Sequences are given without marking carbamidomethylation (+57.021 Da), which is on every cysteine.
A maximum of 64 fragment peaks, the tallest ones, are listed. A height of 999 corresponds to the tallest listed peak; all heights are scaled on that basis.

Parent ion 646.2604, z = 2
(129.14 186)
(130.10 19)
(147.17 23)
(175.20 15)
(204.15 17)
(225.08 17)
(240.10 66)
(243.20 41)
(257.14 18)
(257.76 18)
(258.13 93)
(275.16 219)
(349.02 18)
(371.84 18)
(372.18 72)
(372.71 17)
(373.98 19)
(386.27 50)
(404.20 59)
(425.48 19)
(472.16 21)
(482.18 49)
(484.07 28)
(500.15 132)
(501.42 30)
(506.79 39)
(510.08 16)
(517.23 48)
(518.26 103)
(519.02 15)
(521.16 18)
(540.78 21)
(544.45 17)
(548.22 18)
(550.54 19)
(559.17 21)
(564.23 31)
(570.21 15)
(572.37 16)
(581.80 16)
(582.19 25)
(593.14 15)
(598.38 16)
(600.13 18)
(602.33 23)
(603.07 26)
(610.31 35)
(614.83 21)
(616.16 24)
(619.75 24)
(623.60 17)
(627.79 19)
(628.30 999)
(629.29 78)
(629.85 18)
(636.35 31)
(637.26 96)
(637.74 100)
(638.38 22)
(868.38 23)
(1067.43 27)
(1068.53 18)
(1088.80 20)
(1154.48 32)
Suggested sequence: HSQASSDDDSSR, probability 90%
Molecular formula: C47H74N18O25
Monoisotopic mass: 1290.5072 Da
Precursor error: -0.8 ppm
Source protein: Coiled-coil domain-containing protein 8 homolog (Ccdc8, D3YZV8)
Taxon: Mus musculus
Order taken from the database: Q3-A4, S5-R12
Labelled peaks:
(129.14 186) unassigned
(130.10 19) unassigned
(147.17 23) unassigned
(175.20 15) unassigned
(204.15 17) unassigned
(225.08 17) unassigned
(240.10 66) unassigned
(243.20 41) unassigned
(257.14 18) unassigned
(257.76 18) unassigned
(258.13 93) unassigned
(275.16 219) unassigned
(349.02 18) unassigned
(371.84 18) unassigned
(372.18 72) unassigned
(372.71 17) unassigned
(373.98 19) unassigned
(386.27 50) unassigned
(404.20 59) unassigned
(425.48 19) unassigned
(472.16 21) unassigned
(482.18 49) unassigned
(484.07 28) unassigned
(500.15 132) unassigned
(501.42 30) unassigned
(506.79 39) unassigned
(510.08 16) unassigned
(517.23 48) unassigned
(518.26 103) unassigned
(519.02 15) unassigned
(521.16 18) unassigned
(540.78 21) unassigned
(544.45 17) unassigned
(548.22 18) unassigned
(550.54 19) unassigned
(559.17 21) unassigned
(564.23 31) unassigned
(570.21 15) unassigned
(572.37 16) unassigned
(581.80 16) unassigned
(582.19 25) unassigned
(593.14 15) unassigned
(598.38 16) unassigned
(600.13 18) unassigned
(602.33 23) unassigned
(603.07 26) unassigned
(610.31 35) unassigned
(614.83 21) unassigned
(616.16 24) unassigned
(619.75 24) unassigned
(623.60 17) unassigned
(627.79 19) unassigned
(628.30 999) unassigned
(629.29 78) unassigned
(629.85 18) unassigned
(636.35 31) unassigned
(637.26 96) parent-H2O 2+
(637.74 100) unassigned
(638.38 22) unassigned
(868.38 23) y8
(1067.43 27) y10
(1068.53 18) y10 isotope
(1088.80 20) unassigned
(1154.48 32) y11

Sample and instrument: Organism(s): Mus musculus. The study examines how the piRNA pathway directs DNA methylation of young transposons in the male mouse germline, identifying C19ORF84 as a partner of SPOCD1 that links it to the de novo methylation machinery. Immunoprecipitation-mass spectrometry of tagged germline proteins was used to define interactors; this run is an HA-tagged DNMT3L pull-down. The proteins underwent trypsin digestion. Instrument and fragmentation method: Orbitrap Fusion Lumos, HCD. Expect fragment mass errors of up to 0.5 m/z.